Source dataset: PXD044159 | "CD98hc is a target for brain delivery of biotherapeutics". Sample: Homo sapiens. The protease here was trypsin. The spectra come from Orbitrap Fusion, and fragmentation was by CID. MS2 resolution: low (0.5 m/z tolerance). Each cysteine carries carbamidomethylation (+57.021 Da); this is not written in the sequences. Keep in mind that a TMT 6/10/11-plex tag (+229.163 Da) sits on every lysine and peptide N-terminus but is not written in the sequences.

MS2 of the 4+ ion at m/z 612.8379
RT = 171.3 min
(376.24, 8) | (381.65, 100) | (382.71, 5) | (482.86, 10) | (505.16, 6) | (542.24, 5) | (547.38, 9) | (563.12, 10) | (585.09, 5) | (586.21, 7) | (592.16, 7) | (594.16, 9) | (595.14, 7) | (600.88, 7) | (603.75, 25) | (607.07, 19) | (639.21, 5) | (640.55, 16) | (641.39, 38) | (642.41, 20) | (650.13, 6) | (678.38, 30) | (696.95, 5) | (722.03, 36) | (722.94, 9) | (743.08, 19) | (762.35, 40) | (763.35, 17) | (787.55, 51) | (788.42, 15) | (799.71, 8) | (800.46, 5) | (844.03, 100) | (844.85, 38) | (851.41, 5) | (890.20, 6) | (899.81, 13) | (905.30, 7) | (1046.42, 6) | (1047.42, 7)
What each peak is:
m/z 376.24: y1 +K
m/z 505.16: y2 +E
m/z 762.35: y4 +PC
m/z 381.65: y4 2+
m/z 678.38: y9 2+
m/z 743.08: y10 2+ +Q(+0.98)
m/z 799.71: y11 2+ +I
m/z 542.24: b4
m/z 641.39: b5 +V
m/z 851.41: b7 +PL
m/z 482.86: b8 2+ +I
m/z 547.38: b9 2+ +Q(+0.98)
m/z 640.55: b11 2+ +GE
m/z 722.03: b12 2+ +Y
m/z 787.55: b13 2+ +M
m/z 844.03: b14 2+ +I
m/z 642.41: b5 iso1
m/z 763.35: y4 iso1
Putative IDs:
#1 AIGAVPLIQ(+0.98)GEYMIPCEK	0.98
Modified residues: deamidation on Q9 | Chemical formula: C105[13C]8H184N22[15N]2O31S2 | Precursor error: +0.6 ppm | Matched intensity: 70% | Bond coverage: 11 of 17 | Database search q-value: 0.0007 | Protein match: Cathepsin D (CTSD, P07339) | Position in protein: 314-331 | Taxon: Homo sapiens | Measured neutral mass: 2447.322 Da | Residues the ladder does not order: A1-A4, P6-L7, G10-E11, P15-C16